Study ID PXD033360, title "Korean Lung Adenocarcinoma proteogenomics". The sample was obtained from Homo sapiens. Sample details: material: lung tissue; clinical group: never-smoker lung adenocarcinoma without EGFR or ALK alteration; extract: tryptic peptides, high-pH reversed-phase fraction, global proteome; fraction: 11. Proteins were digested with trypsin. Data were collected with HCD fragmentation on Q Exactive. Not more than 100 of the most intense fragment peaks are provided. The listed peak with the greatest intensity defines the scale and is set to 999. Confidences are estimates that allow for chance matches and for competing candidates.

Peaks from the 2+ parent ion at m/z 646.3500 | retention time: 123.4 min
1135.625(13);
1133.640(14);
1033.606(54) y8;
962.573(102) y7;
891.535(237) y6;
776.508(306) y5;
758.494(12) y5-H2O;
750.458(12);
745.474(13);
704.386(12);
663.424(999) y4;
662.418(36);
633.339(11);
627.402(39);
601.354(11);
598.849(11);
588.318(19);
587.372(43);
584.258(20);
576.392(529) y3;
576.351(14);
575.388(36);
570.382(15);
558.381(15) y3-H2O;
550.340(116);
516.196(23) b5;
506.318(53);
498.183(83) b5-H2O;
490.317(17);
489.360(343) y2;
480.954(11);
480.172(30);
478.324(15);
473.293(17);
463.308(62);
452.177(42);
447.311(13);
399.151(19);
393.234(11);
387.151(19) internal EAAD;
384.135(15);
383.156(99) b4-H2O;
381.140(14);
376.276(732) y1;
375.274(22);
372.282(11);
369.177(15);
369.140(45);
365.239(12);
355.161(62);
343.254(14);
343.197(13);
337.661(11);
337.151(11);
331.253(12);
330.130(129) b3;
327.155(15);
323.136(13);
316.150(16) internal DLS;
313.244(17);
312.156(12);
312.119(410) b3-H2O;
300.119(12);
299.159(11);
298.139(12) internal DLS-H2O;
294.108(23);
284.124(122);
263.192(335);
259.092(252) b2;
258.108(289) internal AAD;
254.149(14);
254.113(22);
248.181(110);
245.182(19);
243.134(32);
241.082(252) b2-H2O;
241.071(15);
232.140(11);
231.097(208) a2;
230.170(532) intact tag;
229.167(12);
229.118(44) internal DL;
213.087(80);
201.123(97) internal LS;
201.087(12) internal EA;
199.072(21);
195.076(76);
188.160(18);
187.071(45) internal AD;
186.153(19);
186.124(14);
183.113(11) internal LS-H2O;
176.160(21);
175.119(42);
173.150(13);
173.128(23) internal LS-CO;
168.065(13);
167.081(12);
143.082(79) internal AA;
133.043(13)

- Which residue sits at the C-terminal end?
  Lysine (K)

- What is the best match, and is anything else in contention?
  EEAADLSSLK(+229.16)
Estimated confidence: 99%
Not ruled out: none in contention